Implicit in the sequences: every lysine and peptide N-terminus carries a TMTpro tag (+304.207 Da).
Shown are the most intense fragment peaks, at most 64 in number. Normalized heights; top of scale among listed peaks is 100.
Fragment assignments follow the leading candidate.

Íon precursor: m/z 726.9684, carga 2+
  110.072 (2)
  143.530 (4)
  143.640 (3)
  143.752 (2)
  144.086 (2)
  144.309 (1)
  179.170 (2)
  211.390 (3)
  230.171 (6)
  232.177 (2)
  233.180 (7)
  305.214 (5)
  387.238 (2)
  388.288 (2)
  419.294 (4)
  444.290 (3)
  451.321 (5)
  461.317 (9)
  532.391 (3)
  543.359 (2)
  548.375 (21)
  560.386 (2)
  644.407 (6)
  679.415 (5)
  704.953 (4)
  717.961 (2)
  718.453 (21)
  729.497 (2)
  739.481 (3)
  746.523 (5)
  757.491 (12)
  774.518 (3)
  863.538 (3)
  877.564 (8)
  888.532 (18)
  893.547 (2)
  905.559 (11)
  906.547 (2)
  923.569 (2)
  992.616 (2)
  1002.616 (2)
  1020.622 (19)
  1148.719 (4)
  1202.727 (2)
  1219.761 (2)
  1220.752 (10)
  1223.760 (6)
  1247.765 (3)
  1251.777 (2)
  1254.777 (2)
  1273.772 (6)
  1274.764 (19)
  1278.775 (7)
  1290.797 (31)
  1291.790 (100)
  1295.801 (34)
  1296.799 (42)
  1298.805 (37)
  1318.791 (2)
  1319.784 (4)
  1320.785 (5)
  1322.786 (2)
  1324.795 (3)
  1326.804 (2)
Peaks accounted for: {"tag ion": 305.21, "y1": 451.32, "b1": 461.32, "a2": 532.39, "b2-NH3": 543.36, "y2": 548.38, "b2": 560.39, "b3-NH3": 644.41, "y3": 679.42, "precursor-H2O²⁺": 717.96, "precursor-NH3²⁺": 718.45, "a4": 746.52, "b4-NH3": 757.49, "b4": 774.52, "a5": 877.56, "b5-NH3": 888.53, "y5": 893.55, "b5": 905.56, "y6": 992.62, "b6": 1002.62}
Best candidate: RVTIMPK (almost certain, 99%)
PTMs: only the fixed ones
Mass error: +5.4 ppm
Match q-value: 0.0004
Precursor neutral mass: 1451.922 Da
Order not fixed by the main ion series: T3-I4

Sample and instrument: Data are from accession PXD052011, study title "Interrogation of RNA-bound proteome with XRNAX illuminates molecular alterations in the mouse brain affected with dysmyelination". The analysed material came from Mus musculus. Sample details: material: whole brain. Enzyme used for proteolysis: trypsin. Run on Q Exactive HF-X, fragmented with HCD.